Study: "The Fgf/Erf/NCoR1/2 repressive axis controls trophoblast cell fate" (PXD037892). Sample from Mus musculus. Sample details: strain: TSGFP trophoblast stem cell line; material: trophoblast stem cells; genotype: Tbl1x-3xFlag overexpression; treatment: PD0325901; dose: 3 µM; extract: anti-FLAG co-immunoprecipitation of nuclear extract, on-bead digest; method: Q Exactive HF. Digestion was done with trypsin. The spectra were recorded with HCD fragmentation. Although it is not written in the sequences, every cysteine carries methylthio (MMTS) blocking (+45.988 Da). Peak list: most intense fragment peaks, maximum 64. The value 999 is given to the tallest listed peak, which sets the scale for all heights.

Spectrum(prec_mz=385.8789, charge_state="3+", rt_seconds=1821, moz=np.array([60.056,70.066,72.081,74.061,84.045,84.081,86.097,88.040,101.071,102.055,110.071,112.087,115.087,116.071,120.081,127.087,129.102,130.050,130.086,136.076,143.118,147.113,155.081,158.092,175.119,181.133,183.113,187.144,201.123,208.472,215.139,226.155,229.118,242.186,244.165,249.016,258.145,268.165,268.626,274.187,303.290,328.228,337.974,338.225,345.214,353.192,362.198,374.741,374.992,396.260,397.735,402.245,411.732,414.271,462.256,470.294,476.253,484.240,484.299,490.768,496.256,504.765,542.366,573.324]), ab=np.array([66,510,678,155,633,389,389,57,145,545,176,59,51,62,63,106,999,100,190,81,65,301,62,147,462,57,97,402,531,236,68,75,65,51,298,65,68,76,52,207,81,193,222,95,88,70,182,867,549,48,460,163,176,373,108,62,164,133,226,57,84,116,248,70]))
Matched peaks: [(70.066, "P immonium"), (72.081, "V immonium"), (74.061, "y1^2+"), (84.045, "E-H2O immonium"), (84.081, "K-NH3 immonium"), (102.055, "E immonium"), (129.102, "y1-H2O"), (130.086, "y1-NH3"), (147.113, "y1"), (226.155, "y2-H2O"), (244.165, "y2"), (258.145, "b2"), (345.214, "y3"), (484.240, "b4"), (496.256, "b9-H2O^2+"), (573.324, "y5")]
Proposed peptide: KEEPVEVTPK
Match probability: 98%
Also possible: -
Mass error: -3.0 ppm; Matched intensity: 38%; Cleavages seen: 6 of 9; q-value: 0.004; Species: Mus musculus; Measured neutral mass: 1154.615 Da